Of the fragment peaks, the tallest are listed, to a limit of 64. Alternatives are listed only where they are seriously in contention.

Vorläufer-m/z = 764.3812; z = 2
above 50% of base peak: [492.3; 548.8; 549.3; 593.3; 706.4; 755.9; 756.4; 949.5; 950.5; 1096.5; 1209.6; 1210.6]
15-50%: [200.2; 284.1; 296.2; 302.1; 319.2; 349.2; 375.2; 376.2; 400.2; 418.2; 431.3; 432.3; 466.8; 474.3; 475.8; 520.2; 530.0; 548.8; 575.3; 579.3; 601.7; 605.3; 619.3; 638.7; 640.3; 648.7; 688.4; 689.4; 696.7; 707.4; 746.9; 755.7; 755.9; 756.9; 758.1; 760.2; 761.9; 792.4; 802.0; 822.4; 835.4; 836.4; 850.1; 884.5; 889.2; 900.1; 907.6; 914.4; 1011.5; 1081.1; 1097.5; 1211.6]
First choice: HGTPVTIENFLNW
Reliability: confident
Modifications: none; Molecular formula: C71H102N18O20; Calculated monoisotopic mass: 1526.7518 Da; Precursor mass error: -2.6 ppm; Cleavages seen: 8 of 12; Source protein: RWD domain-containing protein 1 (RWDD1, Q9H446); Protein positions: 142-154; Neutral mass: 1526.748 Da
Assignments: 319.2 (y2+) | 432.3 (y3+) | 579.3 (y4+) | 822.4 (y6+) | 296.2 (b3+) | 492.3 (b5+) | 593.3 (b6+) | 706.4 (b7+) | 835.4 (b8+) | 418.2 (b8++) | 949.5 (b9+) | 1096.5 (b10+) | 548.8 (b10++) | 1209.6 (b11+) | 605.3 (b11++) | 375.2 (b4-H2O+) | 474.3 (b5-H2O+) | 575.3 (b6-H2O+) | 688.4 (b7-H2O+) | 707.4 (b7+ isotope) | 1097.5 (b10+ isotope) | 1210.6 (b11+ isotope)

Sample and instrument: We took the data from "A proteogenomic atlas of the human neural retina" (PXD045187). Sample from Homo sapiens. Experimental condition: material: neural retina; clinical group: healthy (no visual impairment). Enzyme used for proteolysis: chymotrypsin. Source instrument: timsTOF Pro 2. Expect fragment mass errors of up to 0.5 m/z.